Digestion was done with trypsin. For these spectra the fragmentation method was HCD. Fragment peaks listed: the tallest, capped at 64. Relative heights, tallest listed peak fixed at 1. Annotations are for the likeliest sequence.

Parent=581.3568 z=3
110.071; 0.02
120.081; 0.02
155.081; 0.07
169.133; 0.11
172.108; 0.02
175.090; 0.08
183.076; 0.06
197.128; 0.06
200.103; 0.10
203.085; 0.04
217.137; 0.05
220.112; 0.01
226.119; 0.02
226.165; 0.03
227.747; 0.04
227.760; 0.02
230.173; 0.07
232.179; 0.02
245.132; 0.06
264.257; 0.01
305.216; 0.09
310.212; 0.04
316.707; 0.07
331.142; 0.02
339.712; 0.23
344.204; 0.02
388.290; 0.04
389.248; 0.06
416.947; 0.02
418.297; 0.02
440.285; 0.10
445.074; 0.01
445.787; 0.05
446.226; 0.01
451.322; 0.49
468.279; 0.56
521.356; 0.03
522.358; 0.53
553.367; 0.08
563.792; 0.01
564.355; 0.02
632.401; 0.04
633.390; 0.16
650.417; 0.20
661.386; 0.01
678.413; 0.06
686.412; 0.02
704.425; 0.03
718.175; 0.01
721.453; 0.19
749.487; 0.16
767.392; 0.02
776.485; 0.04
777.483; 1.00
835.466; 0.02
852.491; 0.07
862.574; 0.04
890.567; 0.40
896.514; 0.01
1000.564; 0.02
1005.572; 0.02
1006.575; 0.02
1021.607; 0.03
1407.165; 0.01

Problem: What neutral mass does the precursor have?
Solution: 1741.049 Da, from (m/z − 1.00728) × 3.

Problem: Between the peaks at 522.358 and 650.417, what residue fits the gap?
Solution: That is a gap of 128.059, so it matches glutamine (Q) (residue mass 128.059).

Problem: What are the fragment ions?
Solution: 451.32 y_1 +K(tmtpro), 226.17 y_1^2+, 522.36 y_2 +A, 650.42 y_3 +Q, 721.45 y_4 +A, 852.49 y_5 +M, 468.28 b_1 +(tmtpro)-Y, 678.41 b_3 +IP, 777.48 b_4 +V, 890.57 b_5 +L, 1021.61 b_6 +M, 632.40 y_3-18, 633.39 y_3-17, 704.43 y_4-17, 835.47 y_5-17, 440.29 a_1, 553.37 a_2, 749.49 a_4, 862.57 a_5, 169.13 int(PV-28), 172.11 int(AQ-28), 175.09 int(MA-28), 197.13 int(PV), 200.10 int(AQ), 203.09 int(MA), 217.14 int(LM-28), 245.13 int(LM), 310.21 int(IPV), 331.14 int(MAQ), 305.22 cleaved tag

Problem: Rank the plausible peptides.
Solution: (tmtpro)-YIPVLMAQAK(tmtpro)
Assignment confidence: high

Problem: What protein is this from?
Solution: Intraflagellar transport protein 70B (IFT70B, Q8N4P2), residues 423 to 432 (not unique: other genes encoding it, 1).

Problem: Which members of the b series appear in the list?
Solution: b1, b3, b4, b5 and b6.

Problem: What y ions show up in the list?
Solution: y1, y2, y3, y4 and y5.

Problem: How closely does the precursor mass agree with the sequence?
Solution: The m/z should be 581.3559 in theory, so the error is +1.6 ppm.